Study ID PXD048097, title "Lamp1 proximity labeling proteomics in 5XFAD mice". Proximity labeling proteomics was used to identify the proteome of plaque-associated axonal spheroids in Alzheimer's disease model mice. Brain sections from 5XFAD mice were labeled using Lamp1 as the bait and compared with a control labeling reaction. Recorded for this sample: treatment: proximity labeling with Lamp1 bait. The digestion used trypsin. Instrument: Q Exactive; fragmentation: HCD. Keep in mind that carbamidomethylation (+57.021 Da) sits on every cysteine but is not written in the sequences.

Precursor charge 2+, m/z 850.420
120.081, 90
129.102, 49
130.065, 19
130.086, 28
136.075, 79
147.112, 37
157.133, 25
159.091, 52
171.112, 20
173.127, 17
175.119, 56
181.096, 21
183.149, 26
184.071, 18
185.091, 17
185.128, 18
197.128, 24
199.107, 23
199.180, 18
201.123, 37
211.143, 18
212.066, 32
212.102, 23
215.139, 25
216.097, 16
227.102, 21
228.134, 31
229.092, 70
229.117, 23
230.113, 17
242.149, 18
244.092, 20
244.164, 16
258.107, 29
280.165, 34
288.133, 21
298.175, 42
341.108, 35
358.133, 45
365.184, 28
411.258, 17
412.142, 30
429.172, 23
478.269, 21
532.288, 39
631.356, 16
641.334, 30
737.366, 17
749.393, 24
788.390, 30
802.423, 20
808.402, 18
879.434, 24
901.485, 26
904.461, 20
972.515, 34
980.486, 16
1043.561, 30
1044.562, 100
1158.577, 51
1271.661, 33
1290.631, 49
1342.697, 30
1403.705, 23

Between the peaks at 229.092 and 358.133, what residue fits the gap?
The gap comes to 129.041. The residue that fits is glutamate (E), residue mass 129.043.

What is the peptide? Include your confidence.
NNEALDAALFYLSMK (0.99)

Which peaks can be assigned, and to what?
[(120.081, "imm. F"), (136.075, "imm. Y"), (229.092, "b2"), (1158.577, "y10"), (129.102, "y1-H2O"), (358.133, "b3"), (147.112, "y1"), (341.108, "b3-NH3"), (972.515, "y8"), (1271.661, "y11"), (212.066, "b2-NH3"), (412.142, "b4-NH3"), (1342.697, "y12"), (1043.561, "y9"), (641.334, "y5"), (788.390, "y6"), (258.107, "int(DAA)"), (365.184, "y3"), (130.086, "y1-NH3"), (901.485, "y7"), (429.172, "b4"), (478.269, "y4")]

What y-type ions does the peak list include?
y1, y3, y4, y5, y6, y7, y8, y9, y10, y11 and y12.

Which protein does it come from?
DmX-like protein 2 (Dmxl2, Q8BPN8), residues 1659 to 1673.